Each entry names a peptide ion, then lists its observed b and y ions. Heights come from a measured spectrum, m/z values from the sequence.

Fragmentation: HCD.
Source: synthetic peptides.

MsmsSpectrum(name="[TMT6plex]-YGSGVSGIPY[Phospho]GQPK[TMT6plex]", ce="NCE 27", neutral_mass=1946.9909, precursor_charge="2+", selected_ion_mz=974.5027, ms2=[(376.276, 70, "y1"), (393.234, 170, "b1"), (450.255, 60, "b2"), (473.328, 829, "y2"), (537.287, 80, "b3"), (594.308, 60, "b4"), (601.387, 30, "y3"), (658.409, 70, "y4"), (693.377, 230, "b5"), (778.390, 10, "y13^2"), (780.409, 140, "b6"), (837.430, 150, "b7"), (950.514, 999, "b8"), (998.491, 939, "y6"), (1047.567, 20, "b9"), (1111.575, 40, "y7"), (1168.596, 90, "y8"), (1255.629, 130, "y9"), (1290.597, 40, "b10"), (1347.618, 20, "b11"), (1354.697, 10, "y10"), (1411.718, 30, "y11"), (1475.677, 200, "b12"), (1498.750, 20, "y12"), (1555.772, 50, "y13")])

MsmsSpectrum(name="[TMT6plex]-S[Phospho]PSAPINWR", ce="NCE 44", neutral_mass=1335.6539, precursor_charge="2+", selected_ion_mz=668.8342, ms2=[(175.119, 999, "y1"), (361.198, 260, "y2"), (397.169, 360, "b1"), (475.241, 140, "y3"), (588.325, 80, "y4"), (652.290, 70, "b4"), (685.378, 450, "y5"), (756.415, 160, "y6"), (843.447, 160, "y7"), (940.500, 529, "y8")])

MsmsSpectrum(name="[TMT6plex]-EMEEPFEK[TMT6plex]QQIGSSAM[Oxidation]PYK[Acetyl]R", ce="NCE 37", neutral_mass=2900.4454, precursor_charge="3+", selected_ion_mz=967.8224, ms2=[(175.119, 869, "y1"), (345.224, 110, "y2"), (359.213, 999, "b1"), (490.253, 380, "b2"), (508.288, 50, "y3"), (605.341, 679, "y4"), (619.296, 719, "b3"), (739.884, 330, "b8^2"), (748.339, 929, "b4"), (803.913, 340, "b9^2"), (823.413, 20, "y6"), (845.391, 100, "b5"), (867.942, 529, "b10^2"), (890.982, 50, "y13^2"), (924.484, 260, "b11^2"), (952.995, 150, "b12^2"), (992.460, 130, "b6"), (996.511, 100, "b13^2"), (1040.027, 130, "b14^2"), (1054.499, 80, "y9"), (1075.546, 180, "b15^2"), (1077.564, 50, "y16^2"), (1121.502, 170, "b7"), (1149.063, 30, "b16^2"), (1167.583, 20, "y10"), (1295.641, 40, "y11")])

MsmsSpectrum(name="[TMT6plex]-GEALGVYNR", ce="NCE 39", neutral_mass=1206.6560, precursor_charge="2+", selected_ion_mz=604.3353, ms2=[(175.119, 490, "y1"), (287.192, 100, "b1"), (289.162, 70, "y2"), (416.234, 270, "b2"), (452.225, 70, "y3"), (487.271, 330, "b3"), (551.294, 30, "y4"), (600.355, 240, "b4"), (608.315, 140, "y5"), (657.377, 999, "b5"), (721.399, 100, "y6"), (756.445, 639, "b6"), (792.436, 240, "y7"), (919.509, 130, "b7"), (921.479, 50, "y8")])

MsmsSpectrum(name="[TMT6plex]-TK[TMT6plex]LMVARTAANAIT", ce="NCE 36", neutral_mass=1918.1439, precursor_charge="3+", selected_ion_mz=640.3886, ms2=[(120.066, 148, "y1"), (233.150, 99, "y2"), (331.218, 25, "b1"), (344.742, 74, "b2^2"), (401.284, 86, "b3^2"), (466.804, 99, "b4^2"), (516.338, 62, "b5^2"), (551.857, 49, "b6^2"), (629.907, 25, "b7^2"), (715.950, 37, "b9^2"), (751.468, 123, "b10^2"), (794.974, 99, "y13^2"), (808.490, 999, "b11^2"), (844.008, 864, "b12^2"), (888.490, 12, "y9"), (900.550, 74, "b13^2"), (987.558, 25, "y10"), (1118.599, 25, "y11"), (1231.683, 12, "y12")])

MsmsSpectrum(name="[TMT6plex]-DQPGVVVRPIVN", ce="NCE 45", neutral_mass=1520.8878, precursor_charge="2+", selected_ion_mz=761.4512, ms2=[(133.061, 80, "y1"), (232.129, 80, "y2"), (345.197, 999, "b1"), (442.266, 70, "y4"), (473.256, 410, "b2"), (540.822, 40, "b8^2"), (570.308, 40, "b3"), (589.348, 10, "b9^2"), (598.367, 20, "y5"), (627.330, 330, "b4"), (697.436, 20, "y6"), (726.398, 420, "b5"), (796.504, 10, "y7"), (825.467, 200, "b6"), (924.535, 50, "b7"), (952.594, 10, "y9"), (1049.647, 60, "y10"), (1177.689, 40, "b9")])

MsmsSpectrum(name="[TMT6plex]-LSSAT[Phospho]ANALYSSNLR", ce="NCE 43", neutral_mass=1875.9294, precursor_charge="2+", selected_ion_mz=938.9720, ms2=[(175.119, 999, "y1"), (288.203, 200, "y2"), (343.254, 979, "b1"), (402.246, 100, "y3"), (430.286, 589, "b2"), (517.318, 529, "b3"), (576.310, 200, "y5"), (588.355, 320, "b4"), (739.373, 150, "y6"), (852.457, 120, "y7"), (923.495, 160, "y8"), (1037.537, 90, "y9"), (1108.575, 170, "y10")])